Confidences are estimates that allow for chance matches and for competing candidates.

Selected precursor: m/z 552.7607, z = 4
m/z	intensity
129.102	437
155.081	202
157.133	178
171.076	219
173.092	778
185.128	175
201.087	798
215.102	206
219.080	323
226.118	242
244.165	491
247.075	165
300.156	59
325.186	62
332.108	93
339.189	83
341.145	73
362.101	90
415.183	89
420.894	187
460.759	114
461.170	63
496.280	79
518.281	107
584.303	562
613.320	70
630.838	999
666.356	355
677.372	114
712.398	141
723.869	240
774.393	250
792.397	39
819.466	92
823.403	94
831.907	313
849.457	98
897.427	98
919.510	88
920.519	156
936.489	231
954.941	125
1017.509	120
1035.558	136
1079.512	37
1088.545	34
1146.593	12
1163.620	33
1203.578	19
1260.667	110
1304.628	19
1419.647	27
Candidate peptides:
- AEVDMDTDAPQVSHKPGGEPK	0.99
PTMs: none
Molecular formula: C92H146N26O35S
Error: -1.3 ppm
Cleavages seen: 15 of 20
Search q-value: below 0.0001
From protein: Cytoplasmic dynein 1 heavy chain 1 (DYNC1H1, Q14204)
Species: Homo sapiens
Residues the ladder does not order: A1-E2, P16-E19, P20-K21
Labelled peaks: y2 244.17; y6 584.30; y7 712.40; y8 849.46; y9 936.49; y10 1035.56; y10²⁺ 518.28; y11 1163.62; y12 1260.67; y12²⁺ 630.84; y12³⁺ 420.89; y13²⁺ 666.36; y14²⁺ 723.87; y15²⁺ 774.39; y16²⁺ 831.91; y17²⁺ 897.43; y18²⁺ 954.94; b2 201.09; b3 300.16; b4 415.18; y1-H2O 129.10; y11-NH3 1146.59; a2 173.09; int PG 155.08; int VD 215.10; int DM-CO 219.08; int PQ 226.12; int DM 247.08; int PQV 325.19; int DTD 332.11; int PGGE 341.15; int DMD 362.10; int VDMD 461.17; int PQVSHK 677.37

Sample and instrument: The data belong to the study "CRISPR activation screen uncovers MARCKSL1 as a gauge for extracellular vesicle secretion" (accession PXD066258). Sampled organism(s): Homo sapiens. Protein digestion was performed with trypsin. MS/MS fragmentation: HCD.